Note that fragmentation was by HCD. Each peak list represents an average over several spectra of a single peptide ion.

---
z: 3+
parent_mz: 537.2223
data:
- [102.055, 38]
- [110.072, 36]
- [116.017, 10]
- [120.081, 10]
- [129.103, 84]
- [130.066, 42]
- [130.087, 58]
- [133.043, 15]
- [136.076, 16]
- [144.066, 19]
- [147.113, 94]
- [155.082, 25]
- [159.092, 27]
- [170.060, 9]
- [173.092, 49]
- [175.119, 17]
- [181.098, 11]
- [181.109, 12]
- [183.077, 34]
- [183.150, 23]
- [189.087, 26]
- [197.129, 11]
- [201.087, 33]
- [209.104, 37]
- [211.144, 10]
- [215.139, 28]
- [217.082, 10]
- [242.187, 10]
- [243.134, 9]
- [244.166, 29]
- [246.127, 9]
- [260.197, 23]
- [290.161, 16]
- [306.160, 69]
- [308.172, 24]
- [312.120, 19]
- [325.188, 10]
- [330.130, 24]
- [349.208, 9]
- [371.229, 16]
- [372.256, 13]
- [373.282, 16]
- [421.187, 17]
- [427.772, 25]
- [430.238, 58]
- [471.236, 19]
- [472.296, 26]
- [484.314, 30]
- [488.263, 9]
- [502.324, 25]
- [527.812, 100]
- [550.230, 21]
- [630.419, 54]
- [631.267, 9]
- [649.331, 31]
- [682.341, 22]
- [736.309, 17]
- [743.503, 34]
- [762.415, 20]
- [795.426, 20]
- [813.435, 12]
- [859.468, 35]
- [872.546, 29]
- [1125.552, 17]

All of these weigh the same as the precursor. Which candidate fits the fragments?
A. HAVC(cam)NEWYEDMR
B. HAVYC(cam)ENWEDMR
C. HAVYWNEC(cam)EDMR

Selected: B, HAVYC(cam)ENWEDMR. The b and y ions that match come to 6 for A, 9 for B and 7 for C.

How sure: firm
Labelled peaks: 175.119 y1, 306.160 y2, 421.187 y3, 550.230 y4, 736.309 y5, 209.104 b2, 308.172 b3, 471.236 b4, 631.267 b5, 290.161 b3-H2O, 181.109 a2, 102.055 immonium E, 110.072 immonium H, 133.043 immonium C(cam), 136.076 immonium Y, 159.092 immonium W